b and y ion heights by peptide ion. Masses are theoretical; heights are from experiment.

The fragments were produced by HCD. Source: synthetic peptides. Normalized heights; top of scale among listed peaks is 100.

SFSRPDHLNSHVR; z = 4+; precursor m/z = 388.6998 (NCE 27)
175.119	14	y1
206.127	4	y3++
235.108	6	b2
239.624	1	b4++
249.643	4	y4++
274.187	12	y2
288.160	3	y7+++
306.664	5	y5++
363.206	13	y6++
410.887	2	y10+++
411.246	9	y3
414.193	2	b7++
431.736	12	y7++
439.897	100	y11+++
478.241	2	b4
488.920	36	y12+++
489.249	28	y8++
498.278	28	y4
527.757	2	b9++
537.776	9	y9++
612.321	64	y5
659.342	2	y11++
690.321	5	b6
725.405	16	y6
827.379	2	b7

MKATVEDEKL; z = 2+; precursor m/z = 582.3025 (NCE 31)
132.102	4	y1
260.143	29	b2
260.197	17	y2
331.180	17	b3
389.239	24	y3
432.228	5	b4
504.266	8	y4
516.782	33	y9++
531.296	8	b5
633.309	12	y5
732.377	15	y6
775.365	19	b7
833.425	29	y7
904.462	100	y8
1032.557	13	y9

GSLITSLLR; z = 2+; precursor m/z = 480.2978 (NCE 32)
145.061	2	b2
175.119	6	y1
258.145	15	b3
288.203	3	y2
371.229	2	b4
401.287	4	y3
488.319	20	y4
589.367	100	y5
702.451	44	y6
815.535	5	y7

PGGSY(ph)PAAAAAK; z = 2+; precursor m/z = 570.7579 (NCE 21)
147.113	50	y1
155.081	19	b2
212.103	38	b3
218.150	54	y2
289.187	34	y3
360.224	17	y4
493.721	100	y10++
522.232	75	y11++
542.165	41	b5
599.351	76	y7
852.329	43	b9
923.366	48	b10
929.413	41	y9
986.434	35	y10
994.403	67	b11
1043.456	66	y11

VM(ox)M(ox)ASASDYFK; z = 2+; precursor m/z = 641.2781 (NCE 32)
147.113	39	y1
247.111	100	b2
294.181	51	y2
330.155	19	y5++
394.146	29	b3
457.245	49	y3
465.184	10	b4
518.226	8	y9++
552.216	3	b5
572.271	16	y4
591.744	43	y10++
623.253	3	b6
659.304	31	y5
730.341	31	y6
817.373	79	y7
825.312	7	b8
888.410	76	y8
1035.445	53	y9
1182.481	2	y10

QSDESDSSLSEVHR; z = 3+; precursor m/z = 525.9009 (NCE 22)
175.119	4	y1
216.098	5	b2
312.178	3	y2
314.164	11	y5++
370.706	11	y6++
411.246	5	y3
414.222	8	y7++
457.738	15	y8++
515.252	37	y9++
540.289	13	y4
558.768	100	y10++
623.289	20	y11++
627.321	24	y5
680.802	27	y12++
724.318	17	y13++

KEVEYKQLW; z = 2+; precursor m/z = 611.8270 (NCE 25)
205.097	81	y1
258.145	13	b2
318.181	57	y2
357.213	26	b3
446.240	12	y3
453.240	9	b7++
486.256	21	b4
509.782	100	b8++
574.335	20	y4
649.319	39	b5
737.398	31	y5
777.414	39	b6
866.441	29	y6
905.473	40	b7
965.509	54	y7
1018.557	43	b8
1094.552	47	y8

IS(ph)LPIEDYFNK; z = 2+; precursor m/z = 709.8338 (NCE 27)
147.113	3	y1
261.156	5	y2
281.090	5	b2
394.174	2	b3
408.224	3	y3
513.251	42	y8++
569.793	5	y9++
571.287	8	y4
604.311	2	b5
686.314	10	y5
815.357	14	y6
928.441	9	y7
1025.494	100	y8
1138.578	4	y9
1305.576	2	y10

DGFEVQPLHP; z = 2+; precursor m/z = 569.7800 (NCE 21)
116.071	7	y1
253.130	7	y2
320.124	34	b3
410.222	3	y7++
449.167	51	b4
463.266	100	y4
483.756	24	y8++
512.248	3	b9++
548.235	46	b5
591.325	51	y5
676.294	32	b6
690.393	62	y6
819.436	59	y7
886.430	4	b8
1023.489	4	b9

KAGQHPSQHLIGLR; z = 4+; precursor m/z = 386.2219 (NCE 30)
175.119	16	y1
229.658	2	y4++
257.161	2	b3
261.643	4	b5++
286.200	3	y5++
288.203	3	y2
324.498	4	b9+++
340.870	25	y9+++
345.224	69	y3
353.685	2	b7++
354.729	11	y6++
362.193	3	b10+++
385.219	3	b4
386.556	7	y10+++
417.714	4	b8++
418.759	1	y7++
448.249	8	y12+++
458.309	100	y4
462.275	17	y8++
471.928	34	y13+++
486.244	28	b9++
510.801	45	y9++
522.278	11	b5
542.786	4	b10++
571.393	24	y5
579.331	6	y10++
708.452	9	y6
834.422	6	b8
836.510	2	y7
923.542	3	y8
1020.595	1	y9

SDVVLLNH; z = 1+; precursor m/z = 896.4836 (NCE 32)
156.077	49	y1
270.120	79	y2
302.135	98	b3
383.204	41	y3
401.203	100	b4
496.288	35	y4
514.287	58	b5
627.371	16	b6

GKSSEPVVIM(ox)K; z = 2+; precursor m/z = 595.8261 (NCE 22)
147.113	20	y1
273.156	21	b3
294.148	22	y2
360.188	9	b4
407.232	17	y3
489.230	53	b5
506.301	7	y4
522.773	9	b10++
586.283	100	b6
702.422	54	y6
784.420	10	b8
831.464	13	y7
897.504	10	b9
918.496	55	y8
1044.539	8	b10